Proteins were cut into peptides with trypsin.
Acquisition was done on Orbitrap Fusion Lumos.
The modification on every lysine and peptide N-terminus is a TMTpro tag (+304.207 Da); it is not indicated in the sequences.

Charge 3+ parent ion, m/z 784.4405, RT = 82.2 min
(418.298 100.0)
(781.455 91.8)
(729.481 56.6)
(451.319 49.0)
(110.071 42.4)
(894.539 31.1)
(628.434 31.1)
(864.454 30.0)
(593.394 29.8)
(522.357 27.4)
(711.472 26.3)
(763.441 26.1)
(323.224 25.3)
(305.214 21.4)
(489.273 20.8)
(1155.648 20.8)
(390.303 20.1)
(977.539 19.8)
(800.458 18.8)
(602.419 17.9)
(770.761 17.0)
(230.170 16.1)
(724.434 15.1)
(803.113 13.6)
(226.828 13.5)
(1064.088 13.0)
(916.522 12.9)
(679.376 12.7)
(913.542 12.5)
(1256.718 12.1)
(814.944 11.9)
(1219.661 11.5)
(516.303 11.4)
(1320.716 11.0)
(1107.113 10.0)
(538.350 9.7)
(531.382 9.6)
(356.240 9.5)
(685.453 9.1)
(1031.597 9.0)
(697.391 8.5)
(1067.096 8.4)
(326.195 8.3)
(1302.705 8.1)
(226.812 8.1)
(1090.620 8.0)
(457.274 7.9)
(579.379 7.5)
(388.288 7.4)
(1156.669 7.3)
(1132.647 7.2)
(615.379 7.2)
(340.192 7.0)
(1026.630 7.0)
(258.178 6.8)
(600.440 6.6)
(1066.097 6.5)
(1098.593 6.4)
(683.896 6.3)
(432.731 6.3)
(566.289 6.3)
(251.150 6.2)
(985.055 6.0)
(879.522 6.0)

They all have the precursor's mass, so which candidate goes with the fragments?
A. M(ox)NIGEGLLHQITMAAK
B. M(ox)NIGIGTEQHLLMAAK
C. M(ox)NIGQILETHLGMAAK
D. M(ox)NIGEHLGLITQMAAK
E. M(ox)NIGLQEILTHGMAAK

M(ox)NIGQILETHLGMAAK, option C.

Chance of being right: 99%
Peak labels:
- y1+, 451.319
- y2+, 522.357
- y3+, 593.394
- y4+, 724.434
- y5+, 781.455
- y6+, 894.539
- y7+, 1031.597
- y7++, 516.303
- y8+, 1132.647
- b2+, 566.289
- b3+, 679.376
- b5+, 864.454
- b6+, 977.539
- b7+, 1090.620
- b8+, 1219.661
- b9+, 1320.716
- b3-CH4SO+, 615.379
- b5-CH4SO+, 800.458
- b6-CH4SO+, 913.542
- b7-CH4SO+, 1026.630
- b9-CH4SO+, 1256.718
- b9-H2O+, 1302.705
- H immonium, 110.071
- whole tag, 305.214